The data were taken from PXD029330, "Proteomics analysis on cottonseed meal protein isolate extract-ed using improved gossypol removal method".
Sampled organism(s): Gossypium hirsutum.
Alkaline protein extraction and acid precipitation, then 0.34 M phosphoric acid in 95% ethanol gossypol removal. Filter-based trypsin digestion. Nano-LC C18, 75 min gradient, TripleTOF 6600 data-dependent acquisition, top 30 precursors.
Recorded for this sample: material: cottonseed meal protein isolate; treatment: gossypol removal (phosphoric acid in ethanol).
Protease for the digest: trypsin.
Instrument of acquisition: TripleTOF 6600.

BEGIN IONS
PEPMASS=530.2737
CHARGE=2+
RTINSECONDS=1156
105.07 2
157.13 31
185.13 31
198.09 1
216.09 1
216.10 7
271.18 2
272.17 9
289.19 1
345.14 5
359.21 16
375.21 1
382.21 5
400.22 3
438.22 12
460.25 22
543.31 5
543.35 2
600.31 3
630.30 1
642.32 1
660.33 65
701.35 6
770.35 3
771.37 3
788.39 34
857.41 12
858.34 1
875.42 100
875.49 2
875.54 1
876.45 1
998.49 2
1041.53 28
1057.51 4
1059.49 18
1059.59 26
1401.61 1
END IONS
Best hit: ALSQEATSPR (99%)
Molecular formula: C43H74N14O17; Calculated monoisotopic mass: 1058.5356 Da; Share of listed intensity explained: 79%; Cleavages seen: 5 of 9; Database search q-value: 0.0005; Residues whose order the peaks leave open: A1-L2, S3-Q4, E5-A6, P9-R10
Labelled peaks: y2 +PR = 272.17, y3 +S = 359.21, y4 +T = 460.25, y6 +EA = 660.33, y8 +SQ = 875.42, y8++ = 438.22, b2 +AL = 185.13, b4 +SQ = 400.22, b6 +EA = 600.31, b7 +T = 701.35, b8 +S = 788.39, y6-H2O = 642.32, y7-NH3 = 771.37, y8-H2O = 857.41, b4-H2O = 382.21, b8-H2O = 770.35, a2 = 157.13, int SQ = 216.10, int SQE = 345.14